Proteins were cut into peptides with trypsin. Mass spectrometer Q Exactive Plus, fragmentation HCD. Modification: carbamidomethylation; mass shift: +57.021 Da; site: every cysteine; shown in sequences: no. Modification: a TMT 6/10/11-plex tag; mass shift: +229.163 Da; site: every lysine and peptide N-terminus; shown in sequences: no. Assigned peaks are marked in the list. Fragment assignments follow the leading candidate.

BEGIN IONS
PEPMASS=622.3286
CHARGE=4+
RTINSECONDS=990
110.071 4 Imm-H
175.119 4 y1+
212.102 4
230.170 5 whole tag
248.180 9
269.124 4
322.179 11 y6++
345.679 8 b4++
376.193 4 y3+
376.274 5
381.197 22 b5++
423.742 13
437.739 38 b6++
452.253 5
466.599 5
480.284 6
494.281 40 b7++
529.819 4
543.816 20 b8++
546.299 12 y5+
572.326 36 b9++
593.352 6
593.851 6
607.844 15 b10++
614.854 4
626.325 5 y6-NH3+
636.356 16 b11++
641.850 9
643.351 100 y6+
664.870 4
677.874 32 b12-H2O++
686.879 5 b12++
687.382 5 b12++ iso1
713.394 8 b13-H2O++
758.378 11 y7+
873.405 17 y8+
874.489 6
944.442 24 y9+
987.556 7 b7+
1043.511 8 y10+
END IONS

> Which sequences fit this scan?
AHHDAILVGAGTAVADDPGLNSR
How sure: 99%

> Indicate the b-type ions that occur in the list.
b4, b5, b6, b7, b8, b9, b10, b11 and b12.

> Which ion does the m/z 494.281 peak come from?
m/z 494.281 corresponds to b7++, i.e. the first 7 residues (AHHDAIL), charge 2+.

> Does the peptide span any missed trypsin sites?
None were missed.

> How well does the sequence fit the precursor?
Referenced to the computed m/z of 622.3292, the error is -0.9 ppm.